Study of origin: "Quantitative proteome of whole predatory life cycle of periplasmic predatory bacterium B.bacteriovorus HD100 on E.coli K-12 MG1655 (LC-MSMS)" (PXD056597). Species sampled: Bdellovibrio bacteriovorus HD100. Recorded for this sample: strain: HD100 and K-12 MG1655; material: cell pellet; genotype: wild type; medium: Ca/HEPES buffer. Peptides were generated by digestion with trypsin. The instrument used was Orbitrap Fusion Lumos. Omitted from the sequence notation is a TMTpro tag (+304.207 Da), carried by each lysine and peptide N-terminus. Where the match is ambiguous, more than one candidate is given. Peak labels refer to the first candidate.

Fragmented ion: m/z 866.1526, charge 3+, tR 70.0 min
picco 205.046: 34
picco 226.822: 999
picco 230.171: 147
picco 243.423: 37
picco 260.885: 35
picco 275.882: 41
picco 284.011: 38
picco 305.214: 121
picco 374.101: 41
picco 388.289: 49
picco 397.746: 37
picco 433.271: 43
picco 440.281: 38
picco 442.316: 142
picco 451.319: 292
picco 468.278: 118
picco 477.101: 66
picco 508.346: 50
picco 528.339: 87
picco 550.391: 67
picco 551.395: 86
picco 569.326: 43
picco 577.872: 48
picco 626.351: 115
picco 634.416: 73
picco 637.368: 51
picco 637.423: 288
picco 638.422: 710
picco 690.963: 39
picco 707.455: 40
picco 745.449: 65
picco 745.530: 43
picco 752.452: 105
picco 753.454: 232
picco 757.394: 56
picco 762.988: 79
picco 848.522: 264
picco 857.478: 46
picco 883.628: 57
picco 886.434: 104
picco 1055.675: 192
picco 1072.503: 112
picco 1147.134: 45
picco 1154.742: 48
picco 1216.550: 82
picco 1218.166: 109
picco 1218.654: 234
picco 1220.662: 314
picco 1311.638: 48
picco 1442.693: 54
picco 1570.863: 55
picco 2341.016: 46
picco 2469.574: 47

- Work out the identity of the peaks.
  m/z 305.214: whole tag
m/z 440.281: a1
m/z 442.316: y2++
m/z 451.319: y1
m/z 468.278: b1
m/z 528.339: y4++
m/z 569.326: b2
m/z 577.872: y5++
m/z 626.351: b3
m/z 634.416: y6++
m/z 690.963: y7++
m/z 757.394: b4
m/z 762.988: y9++
m/z 883.628: y2
m/z 886.434: b5
m/z 1055.675: y4
m/z 1072.503: b7
m/z 1154.742: y5
m/z 1216.550: b9
m/z 1311.638: b10-H2O

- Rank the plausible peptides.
  YTGMEADGSLLVGDKK (confident)

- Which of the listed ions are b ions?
  b1, b2, b3, b4, b5, b7 and b9.

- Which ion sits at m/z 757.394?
  m/z 757.394 = b4; the first 4 residues (YTGM), charge 1+.

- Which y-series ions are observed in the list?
  y1, y2, y4, y5, y6, y7 and y9.